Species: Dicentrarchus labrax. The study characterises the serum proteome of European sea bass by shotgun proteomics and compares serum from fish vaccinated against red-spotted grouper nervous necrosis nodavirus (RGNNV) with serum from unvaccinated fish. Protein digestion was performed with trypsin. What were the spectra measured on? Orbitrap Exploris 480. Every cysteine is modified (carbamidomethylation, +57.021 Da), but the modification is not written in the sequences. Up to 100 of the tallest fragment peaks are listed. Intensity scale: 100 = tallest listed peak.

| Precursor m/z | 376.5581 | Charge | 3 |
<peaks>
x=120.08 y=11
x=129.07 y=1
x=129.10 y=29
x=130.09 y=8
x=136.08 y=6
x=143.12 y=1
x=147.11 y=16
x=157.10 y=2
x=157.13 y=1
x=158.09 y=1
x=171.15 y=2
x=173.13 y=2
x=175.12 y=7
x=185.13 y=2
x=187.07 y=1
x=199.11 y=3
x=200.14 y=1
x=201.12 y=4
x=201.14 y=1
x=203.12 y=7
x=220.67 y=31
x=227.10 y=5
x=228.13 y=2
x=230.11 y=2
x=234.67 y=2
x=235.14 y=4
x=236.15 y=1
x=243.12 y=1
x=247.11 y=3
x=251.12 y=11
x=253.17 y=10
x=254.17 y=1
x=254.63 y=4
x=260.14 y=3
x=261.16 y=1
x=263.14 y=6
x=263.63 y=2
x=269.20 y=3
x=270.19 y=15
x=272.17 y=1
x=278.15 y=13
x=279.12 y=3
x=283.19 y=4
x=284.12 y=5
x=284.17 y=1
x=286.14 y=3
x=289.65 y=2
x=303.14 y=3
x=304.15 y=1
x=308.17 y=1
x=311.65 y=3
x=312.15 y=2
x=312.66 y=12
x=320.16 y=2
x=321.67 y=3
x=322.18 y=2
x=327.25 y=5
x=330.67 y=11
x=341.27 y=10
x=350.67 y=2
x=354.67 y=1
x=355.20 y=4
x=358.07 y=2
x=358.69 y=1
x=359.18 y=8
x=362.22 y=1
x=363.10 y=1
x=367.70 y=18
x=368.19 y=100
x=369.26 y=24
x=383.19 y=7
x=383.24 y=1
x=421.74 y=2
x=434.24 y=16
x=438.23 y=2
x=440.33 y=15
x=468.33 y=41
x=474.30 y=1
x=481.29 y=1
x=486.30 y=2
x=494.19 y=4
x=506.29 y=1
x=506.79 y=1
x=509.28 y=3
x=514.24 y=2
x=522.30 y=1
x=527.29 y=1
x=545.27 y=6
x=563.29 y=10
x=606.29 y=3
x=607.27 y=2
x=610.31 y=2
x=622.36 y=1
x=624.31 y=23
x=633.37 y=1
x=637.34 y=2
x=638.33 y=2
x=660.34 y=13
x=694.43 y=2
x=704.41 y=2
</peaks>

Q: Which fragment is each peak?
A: 147.11 (y1), 278.15 (y2), 434.24 (y4), 563.29 (y5), 660.34 (y6), 330.67 (y6²⁺), 270.19 (b2), 369.26 (b3), 185.13 (b3²⁺), 468.33 (b4), 234.67 (b4²⁺), 283.19 (b5²⁺), 694.43 (b6), 129.10 (y1-H2O), 130.09 (y1-NH3), 260.14 (y2-H2O), 545.27 (y5-H2O), 321.67 (y6-H2O²⁺), 253.17 (b2-NH3), 341.27 (a3), 440.33 (a4), 284.12 (PEG internal), 286.14 (EGV internal), 383.19 (VPEG internal)

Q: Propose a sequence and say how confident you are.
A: LRVVPEGVMK [99%]

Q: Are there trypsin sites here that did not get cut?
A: Cleavage was missed after R2, for a total of 1.

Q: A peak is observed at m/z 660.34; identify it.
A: It is y6 at m/z 660.34: the last 6 residues (PEGVMK), charge 1+.